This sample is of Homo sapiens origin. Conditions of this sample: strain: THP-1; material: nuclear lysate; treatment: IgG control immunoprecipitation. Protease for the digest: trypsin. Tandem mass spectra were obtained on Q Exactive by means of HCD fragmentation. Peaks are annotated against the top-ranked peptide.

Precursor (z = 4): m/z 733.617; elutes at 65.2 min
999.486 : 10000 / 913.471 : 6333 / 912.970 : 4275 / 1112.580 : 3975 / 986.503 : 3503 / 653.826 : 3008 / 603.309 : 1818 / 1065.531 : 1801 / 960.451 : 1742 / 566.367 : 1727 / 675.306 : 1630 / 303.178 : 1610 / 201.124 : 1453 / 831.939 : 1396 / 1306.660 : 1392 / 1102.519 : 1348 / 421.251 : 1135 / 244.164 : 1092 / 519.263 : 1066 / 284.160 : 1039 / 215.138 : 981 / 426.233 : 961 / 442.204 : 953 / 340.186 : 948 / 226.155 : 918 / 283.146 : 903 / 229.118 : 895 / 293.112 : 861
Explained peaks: 293.112 internal YE; 303.178 y2; 442.204 internal QQNA; 519.263 b4; 653.826 y10^2+; 675.306 y5; 912.970 y14^2+; 913.471 y14^2+ iso1; 960.451 b8; 986.503 y15^2+; 999.486 y8; 1112.580 y9; 1306.660 y10
Peptide: FNKEQQNAFYEILH[+57.0215]LPNLNEEQR, 40%
Measured neutral mass: 2930.439 Da